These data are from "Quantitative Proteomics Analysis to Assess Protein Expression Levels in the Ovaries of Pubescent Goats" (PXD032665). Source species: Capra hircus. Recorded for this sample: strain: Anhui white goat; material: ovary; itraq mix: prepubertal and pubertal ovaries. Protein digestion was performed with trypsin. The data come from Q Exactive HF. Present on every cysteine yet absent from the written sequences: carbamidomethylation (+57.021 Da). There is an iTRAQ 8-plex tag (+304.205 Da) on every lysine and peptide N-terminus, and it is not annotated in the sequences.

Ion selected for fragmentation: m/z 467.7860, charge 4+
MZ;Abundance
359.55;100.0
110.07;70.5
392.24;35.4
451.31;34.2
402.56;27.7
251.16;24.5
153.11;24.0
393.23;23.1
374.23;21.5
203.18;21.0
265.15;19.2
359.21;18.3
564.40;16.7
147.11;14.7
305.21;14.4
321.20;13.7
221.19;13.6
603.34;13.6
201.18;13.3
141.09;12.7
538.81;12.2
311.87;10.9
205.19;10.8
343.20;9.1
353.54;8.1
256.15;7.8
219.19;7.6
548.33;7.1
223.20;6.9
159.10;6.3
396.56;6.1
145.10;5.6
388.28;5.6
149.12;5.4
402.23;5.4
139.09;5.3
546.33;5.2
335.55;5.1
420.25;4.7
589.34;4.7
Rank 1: SHKDEVIK, 99%
Chemical formula: C62[13C]21H142N21[15N]3O23; Calculated mass: 1867.1295 Da; Precursor mass error: -7.8 ppm; Intensity explained: 55%; Observed mass: 1867.115 Da; Order not shown by the fragments: none
Fragment assignments: b_4+++ at 359.55, immonium H at 110.07, b_1 at 392.24, y_1 at 451.31, b_5+++ at 402.56, b_2++ at 265.15, y_2 at 564.40, intact tag at 305.21, b_3+++ at 321.20, b_5++ at 603.34, b_4++ at 538.81, b_2-H2O++ at 256.15, internal-KD at 548.33